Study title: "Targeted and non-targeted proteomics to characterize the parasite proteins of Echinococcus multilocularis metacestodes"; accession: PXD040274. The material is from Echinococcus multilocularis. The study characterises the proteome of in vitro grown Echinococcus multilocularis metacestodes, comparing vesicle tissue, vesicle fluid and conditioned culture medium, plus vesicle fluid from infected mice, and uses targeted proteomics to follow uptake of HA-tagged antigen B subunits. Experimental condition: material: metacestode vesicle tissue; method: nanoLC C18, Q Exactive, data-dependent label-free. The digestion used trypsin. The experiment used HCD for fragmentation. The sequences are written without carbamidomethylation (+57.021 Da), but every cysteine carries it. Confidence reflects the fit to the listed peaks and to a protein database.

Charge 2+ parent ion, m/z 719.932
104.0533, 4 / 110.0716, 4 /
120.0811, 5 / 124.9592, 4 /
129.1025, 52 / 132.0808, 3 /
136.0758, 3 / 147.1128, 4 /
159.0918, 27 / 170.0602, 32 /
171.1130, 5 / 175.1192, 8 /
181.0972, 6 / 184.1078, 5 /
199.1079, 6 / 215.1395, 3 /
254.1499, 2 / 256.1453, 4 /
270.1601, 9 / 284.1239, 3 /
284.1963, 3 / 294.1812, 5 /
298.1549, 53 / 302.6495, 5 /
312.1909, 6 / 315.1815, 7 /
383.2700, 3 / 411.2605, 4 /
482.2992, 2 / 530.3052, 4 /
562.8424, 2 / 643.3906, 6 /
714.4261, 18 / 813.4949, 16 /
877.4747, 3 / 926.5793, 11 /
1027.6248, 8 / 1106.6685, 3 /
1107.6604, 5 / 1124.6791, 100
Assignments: 1124.6791 [y10] | 298.1549 [b2-17] | 159.0918 [imm(W)] | 714.4261 [y6] | 813.4949 [y7] | 926.5793 [y8] | 1027.6248 [y9] | 175.1192 [y1] | 315.1815 [b2] | 312.1909 [internal PTL] | 643.3906 [y5] | 181.0972 [internal PT-18] | 199.1079 [internal PT] | 171.1130 [internal VA] | 294.1812 [internal PTL-18] | 1107.6604 [y10-17] | 530.3052 [y4] | 411.2605 [internal PTLV] | 284.1963 [internal LVA] | 1106.6685 [y10-18] | 215.1395 [internal TL] | 482.2992 [internal PTLVA] | 562.8424 [y10^2]
Call: WKPTLVALQINR
Confidence in the match: confident
PTMs: none
Calculated monoisotopic mass: 1437.8456 Da
Share of listed intensity explained: 68%
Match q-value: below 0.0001
Species: Echinococcus multilocularis
Stretches of unproven order: W1-K2, Q9-N11